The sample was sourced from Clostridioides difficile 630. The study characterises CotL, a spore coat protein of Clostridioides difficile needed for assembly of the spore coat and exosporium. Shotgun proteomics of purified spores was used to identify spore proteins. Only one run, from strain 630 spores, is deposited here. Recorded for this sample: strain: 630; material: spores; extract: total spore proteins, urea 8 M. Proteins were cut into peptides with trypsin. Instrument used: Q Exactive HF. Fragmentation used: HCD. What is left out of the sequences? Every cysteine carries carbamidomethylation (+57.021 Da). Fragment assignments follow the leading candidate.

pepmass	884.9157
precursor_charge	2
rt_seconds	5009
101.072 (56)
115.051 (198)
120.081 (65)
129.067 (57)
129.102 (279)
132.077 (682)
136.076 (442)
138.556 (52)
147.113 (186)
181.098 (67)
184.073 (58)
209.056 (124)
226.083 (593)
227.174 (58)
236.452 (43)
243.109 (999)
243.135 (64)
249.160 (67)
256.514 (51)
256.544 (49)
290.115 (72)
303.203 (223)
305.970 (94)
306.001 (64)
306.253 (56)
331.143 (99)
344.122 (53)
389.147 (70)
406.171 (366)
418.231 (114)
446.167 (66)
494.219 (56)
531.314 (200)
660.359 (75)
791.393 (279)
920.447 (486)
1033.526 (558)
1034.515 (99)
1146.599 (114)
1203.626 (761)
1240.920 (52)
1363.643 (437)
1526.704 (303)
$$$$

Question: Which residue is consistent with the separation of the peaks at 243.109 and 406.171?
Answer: Gap of 163.062 observed, consistent with residue mass 163.063 for tyrosine (Y).

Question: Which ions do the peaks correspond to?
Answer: y1+ +K 147.11, y3+ +GV 303.20, y4+ +D 418.23, y5+ +L 531.31, y6+ +E 660.36, y7+ +M 791.39, y8+ +E 920.45, y9+ +L 1033.53, y10+ +L 1146.60, y11+ +G 1203.63, y12+ +C 1363.64, y13+ +Y 1526.70, b2+ +NQ 243.11, b3+ +Y 406.17, y1-H2O+ 129.10, b2-NH3+ 226.08, b3-NH3+ 389.15, int(LL) 227.17, int(LE) 243.14, int(CGL) 331.14, Imm-Q 101.07, Imm-Y 136.08

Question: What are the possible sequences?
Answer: NQYCGLLEMELDGVK
Estimated confidence: 99%